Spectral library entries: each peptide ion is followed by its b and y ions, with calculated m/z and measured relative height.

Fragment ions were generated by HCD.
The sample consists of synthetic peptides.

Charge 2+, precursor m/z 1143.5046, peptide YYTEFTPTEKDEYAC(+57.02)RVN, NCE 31
327.1339 42 b2
388.2303 6 y3
428.1816 23 b3
548.2609 11 y4
557.2242 20 b4
619.2980 12 y5
642.2879 7 y10^2
704.2926 6 b5
741.3381 35 y12^2
782.3614 16 y6
791.8619 20 y13^2
805.3403 12 b6
865.3961 13 y14^2
911.4040 29 y7
929.9174 7 y15^2
980.4413 24 y16^2
1026.4309 21 y8
1027.9436 6 b16^2
1061.9729 7 y17^2
1077.4779 6 b17^2
1154.5259 19 y9
1283.5685 10 y10
1384.6162 6 y11
1481.6689 100 y12
1582.7166 17 y13
1729.7850 7 y14

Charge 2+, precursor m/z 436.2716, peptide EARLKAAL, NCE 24
132.1019 24 y1
203.1390 39 y2
274.1761 9 y3
335.2057 24 b6^2
357.1881 6 b3
370.7243 100 b7^2
371.7503 44 y7^2
402.2711 4 y4
470.2722 4 b4
515.3552 5 y5
598.3671 45 b5
669.4042 49 b6
740.4413 15 b7

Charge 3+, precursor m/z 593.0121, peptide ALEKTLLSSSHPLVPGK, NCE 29
147.1128 30 y1
185.1284 24 b2
204.1343 12 y2
301.1870 100 y3
305.6998 10 y6^2
314.1711 6 b3
374.2292 8 y7^2
400.2554 7 y4
417.7452 2 y8^2
442.2660 4 b4
504.7773 10 y10^2
543.3137 5 b5
561.3193 14 y11^2
584.3220 28 b11^2
610.3923 52 y6
617.8613 7 y12^2
632.8484 3 b12^2
656.3978 6 b6
668.3852 20 y13^2
689.3904 24 b13^2
732.4327 16 y14^2
738.9247 38 b14^2
747.4512 3 y7
769.4818 5 b7
796.9540 13 y15^2
815.9618 8 b16^2
856.5139 5 b8
1008.5472 7 y10
1030.5779 7 b10
1121.6313 4 y11
1167.6368 3 b11

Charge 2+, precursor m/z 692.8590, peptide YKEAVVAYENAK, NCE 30
147.1128 6 y1
218.1499 4 y2
292.1656 45 b2
332.1928 16 y3
381.2133 2 b7^2
421.2082 30 b3
461.2354 12 y4
492.2453 13 b4
591.3137 21 b5
611.3273 35 y11^2
624.2988 23 y5
690.3821 9 b6
695.3359 46 y6
761.4192 6 b7
794.4043 70 y7
893.4727 37 y8
924.4825 2 b8
964.5098 52 y9
1053.5251 3 b9
1093.5524 100 y10
1167.5681 1 b10
1221.6473 1 y11
1238.6052 2 b11

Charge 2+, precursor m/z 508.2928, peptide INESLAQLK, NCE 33
147.1128 24 y1
228.1343 56 b2
230.1499 1 y4^2
260.1969 32 y2
357.1768 11 b3
388.2554 28 y3
444.2089 6 b4
451.7507 1 y8^2
459.2926 75 y4
557.2930 1 b5
572.3766 50 y5
659.4086 84 y6
756.3887 7 b7
788.4512 90 y7
869.4727 1 b8
902.4942 100 y8

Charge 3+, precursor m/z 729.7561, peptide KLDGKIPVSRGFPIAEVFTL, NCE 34
132.1019 20 y1
233.1496 61 y2
242.1863 4 b2
357.2133 13 b3
376.7369 1 b7^2
380.2180 5 y3
414.2347 6 b4
542.3297 14 b5
649.8826 12 b12^2
655.4138 15 b6
698.4090 6 b13^2
754.9510 21 b14^2
790.4696 27 b15^2
854.9908 100 b16^2
904.5251 46 b17^2
978.0593 14 b18^2
1028.5831 2 b19^2
1298.7579 2 b12

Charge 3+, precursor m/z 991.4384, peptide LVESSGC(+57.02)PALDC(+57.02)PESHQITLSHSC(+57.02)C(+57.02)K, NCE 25
213.1598 27 b2
342.2024 10 b3
429.2344 4 b4
516.2664 2 b5
554.2061 2 y4
573.2878 2 b6
685.8188 1 y11^2
691.2650 2 y5
729.3348 3 y12^2
733.3185 13 b7
778.2971 4 y6
842.3825 8 y14^2
891.3812 2 y7
901.4084 1 b9
922.3978 18 y15^2
934.4011 1 b17^2
979.9113 17 y16^2
992.4288 38 y8
1014.4924 2 b10
1036.4534 10 y17^2
1071.9719 4 y18^2
1105.5128 2 y9
1120.4983 100 y19^2
1129.5194 2 b11
1200.5135 12 y20^2
1229.0243 26 y21^2
1272.5404 17 y22^2
1289.5500 2 b12
1316.0564 25 y23^2
1380.5776 25 y24^2

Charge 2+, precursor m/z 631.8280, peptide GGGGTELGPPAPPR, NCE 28
175.1190 3 y1
229.0931 3 b4
272.1717 4 y2
330.1408 5 b5
369.2245 44 y3
440.2616 3 y4
459.1834 5 b6
537.3143 8 y5
572.2675 9 b7
629.2889 10 b8
634.3671 74 y6
691.3886 100 y7
726.3417 1 b9
804.4727 37 y8
894.4316 12 b11
933.5153 17 y9
1034.5629 3 y10

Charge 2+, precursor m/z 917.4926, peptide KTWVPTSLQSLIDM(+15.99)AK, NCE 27
230.1499 8 b2
365.1853 8 y3
416.2292 8 b3
480.2122 8 y4
515.2977 100 b4
660.3474 23 y12^2
1319.6875 100 y12